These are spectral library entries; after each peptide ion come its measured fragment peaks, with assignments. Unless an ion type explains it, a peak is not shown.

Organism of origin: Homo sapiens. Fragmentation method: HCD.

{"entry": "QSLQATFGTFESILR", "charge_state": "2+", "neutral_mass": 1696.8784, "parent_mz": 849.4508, "x": [120.081,173.128,175.119,188.103,198.087,199.072,200.103,201.124,216.098,242.150,271.176,288.201,311.171,312.152,313.187,329.181,400.219,439.229,440.214,457.240,488.318,510.263,511.251,611.316,764.432,840.440,865.479,922.497,1069.566,1152.606,1153.603,1170.614,1171.617,1223.641,1224.649,1241.650,1242.654,1352.692,1369.713,1370.711,1482.781], "intensity": [261,107,306,128,362,91,121,59,417,280,56,107,415,254,64,520,58,231,355,98,262,88,235,64,197,221,200,868,719,55,64,882,999,92,125,875,983,196,365,581,136], "assignment": ["imm. F","int. SL-28","y1","a2","b2-18","b2-17","int. QA","int. SL","b2","int. LQ","y2-17","y2","b3-18","b3-17","int. LQA","b3","int. SLQA","b4-18","b4-17","b4","y4","b5-18","b5-17","b6-18","y6","precursor-18^2","y7","y8","y9","y10-18","y10-18 M+1","y10","y10 M+1","y11-18","y11-18 M+1","y11","y11 M+1","y12-17","y12","y12 M+1","y13"]}
Posterior probability: 99%

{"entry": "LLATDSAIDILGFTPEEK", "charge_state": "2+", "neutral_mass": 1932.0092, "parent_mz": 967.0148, "x": [120.081,129.102,130.086,147.113,173.092,185.128,199.180,201.123,227.102,227.175,229.118,258.144,276.155,298.212,356.145,375.150,387.186,399.259,502.250,583.306,601.317,603.298,654.345,672.356,750.364,807.386,882.452,900.464,920.471,1033.555,1148.582,1261.664,1332.708,1419.735,1534.765,1635.795,1636.802,1706.848], "intensity": [113,180,65,127,98,113,665,74,124,845,85,66,160,256,77,62,101,85,999,93,85,526,134,169,164,725,108,170,465,219,400,295,145,131,110,83,102,139], "assignment": ["imm. F","y1-18","y1-17","y1","int. AT","int. LA","a2","int. ID-28","int. PE","b2","int. ID","y2-18","y2","b3","int. PEE","int. ATDS","y3-18","b4","y4","b6-18","b6","y5","b7-18","b7","y6","y7","b9-18","b9","y8","y9","y10","y11","y12","y13","y14","y15","y15 M+1","y16"]}
Posterior probability: 99%

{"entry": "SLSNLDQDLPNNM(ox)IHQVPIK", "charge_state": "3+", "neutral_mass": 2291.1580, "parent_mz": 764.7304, "x": [129.103,130.087,147.113,173.129,183.150,200.141,201.124,202.083,211.145,212.104,228.135,244.094,270.148,315.169,357.179,357.250,359.120,384.190,456.319,472.207,487.291,515.285,584.380,621.857,653.850,678.397,710.396,721.445,759.392,767.909,823.422,831.934,857.458,889.456,1046.539,1242.701,1306.692], "intensity": [295,141,196,999,60,94,427,309,96,55,123,130,115,61,126,688,282,157,84,58,55,134,56,232,600,60,297,186,56,127,141,134,124,258,57,136,293], "assignment": ["y1-18","y1-17","y1","a2","int. LP-28","int. NL-28","b2","int. SN","int. LP","int. PN","int. NL","int. DQ","b3-18","int. LSN","int. LDQ","y3","int. DQD","b4-18","y4","int. LDQD","a5","b5","y5","y11-64^2","y11^2","y12-64^2","y12^2","y6","y13-17^2","y13^2","y14-17^2","y14^2","y15-64^2","y15^2","y18^2","y11-64","y11"]}
Posterior probability: 99%

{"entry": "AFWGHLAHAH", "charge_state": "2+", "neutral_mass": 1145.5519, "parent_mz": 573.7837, "x": [110.072,120.081,156.077,159.092,191.118,195.088,201.105,209.104,219.113,227.114,251.151,280.141,308.172,322.189,334.155,343.181,364.173,371.691,381.166,393.226,435.211,460.730,462.214,464.731,494.253,538.265,548.295,564.778,571.278,599.274,684.365,685.354,712.358,742.374,783.392,892.458,920.454,928.455,963.492,991.489], "intensity": [538,349,999,793,483,52,43,174,133,337,49,82,45,72,45,223,196,182,93,89,252,37,95,395,51,102,243,39,109,120,82,206,166,505,172,98,185,328,90,206], "assignment": ["imm. H","imm. F","y1","imm. W","a2","int. GH","b2-18","y2-18","b2","y2","int. HL","int. AHA","int. GHL","int. HLA","int. FW","y6^2","y3","y7^2","int. WGH","int. LAHA","y4","b8^2","b4","y8^2","int. WGHL","y9^2","y5","precursor-18^2","a5","b5","a6","y6","b6","y7","b7","a8","b8","y8","a9","b9"]}
Posterior probability: 99%

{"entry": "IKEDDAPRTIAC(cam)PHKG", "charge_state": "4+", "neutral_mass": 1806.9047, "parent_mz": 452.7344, "x": [133.043,187.144,215.140,242.186,292.141,335.161,373.172,403.217,424.463,424.714,438.246,504.758,539.331,565.614,568.803,598.275,601.285,604.323,661.836,669.313,719.348,719.846,774.873,775.359,782.404,783.867], "intensity": [182,211,54,48,45,51,47,132,181,135,572,51,54,573,999,246,167,454,317,327,310,337,133,132,57,389], "assignment": ["imm. C(cam)","int. TI-28","int. TI","b2","b5-18^2","y6^2","int. KED","y11^3","y15^4","y15^4 M+1","y4","b9-18^2","int. PRTIA","y15^3","y10^2","y5","b5","y11^2","y12^2","y6","y13^2","y13^2 M+1","y14-18^2","y14-17^2","y7","y14^2"]}
Posterior probability: 99%